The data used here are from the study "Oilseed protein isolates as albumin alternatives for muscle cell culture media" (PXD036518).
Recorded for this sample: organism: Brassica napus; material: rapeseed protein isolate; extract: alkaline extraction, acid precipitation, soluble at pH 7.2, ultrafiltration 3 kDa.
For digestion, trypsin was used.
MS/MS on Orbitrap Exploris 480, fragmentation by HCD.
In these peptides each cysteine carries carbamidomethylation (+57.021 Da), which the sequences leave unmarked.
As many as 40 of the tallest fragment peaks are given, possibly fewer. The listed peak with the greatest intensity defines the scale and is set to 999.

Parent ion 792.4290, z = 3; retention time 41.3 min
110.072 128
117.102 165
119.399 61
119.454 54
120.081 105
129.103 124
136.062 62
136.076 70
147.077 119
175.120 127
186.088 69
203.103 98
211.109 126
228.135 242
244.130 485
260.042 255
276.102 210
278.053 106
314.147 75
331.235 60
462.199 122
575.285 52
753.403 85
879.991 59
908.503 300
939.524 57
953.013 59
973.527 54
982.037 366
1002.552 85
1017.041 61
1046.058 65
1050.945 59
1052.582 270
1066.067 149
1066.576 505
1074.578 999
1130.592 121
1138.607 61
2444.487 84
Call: VQGQFGVIRPPLRQGQGGQQPQ
Probability: 0.90
Mods: none
Formula: C103H167N35O30
Mass error: +1.4 ppm
Bonds covered: 9 of 21
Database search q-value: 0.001
Cleavage: one end was not made by the enzyme
Peak labels:
110.072 128 unassigned
117.102 165 unassigned
119.399 61 unassigned
119.454 54 unassigned
120.081 105 immonium F
129.103 124 unassigned
136.062 62 unassigned
136.076 70 unassigned
147.077 119 y1
175.120 127 unassigned
186.088 69 int QG
203.103 98 unassigned
211.109 126 b2-NH3
228.135 242 b2
244.130 485 y2
260.042 255 unassigned
276.102 210 unassigned
278.053 106 unassigned
314.147 75 int QGQ
331.235 60 unassigned
462.199 122 unassigned
575.285 52 unassigned
753.403 85 unassigned
879.991 59 y16^2
908.503 300 y17^2
939.524 57 unassigned
953.013 59 unassigned
973.527 54 y18-NH3^2
982.037 366 y18^2
1002.552 85 b19^2
1017.041 61 unassigned
1046.058 65 y19^2
1050.945 59 unassigned
1052.582 270 unassigned
1066.067 149 y20-NH3^2
1066.576 505 b20^2
1074.578 999 y20^2
1130.592 121 unassigned
1138.607 61 y21^2
2444.487 84 unassigned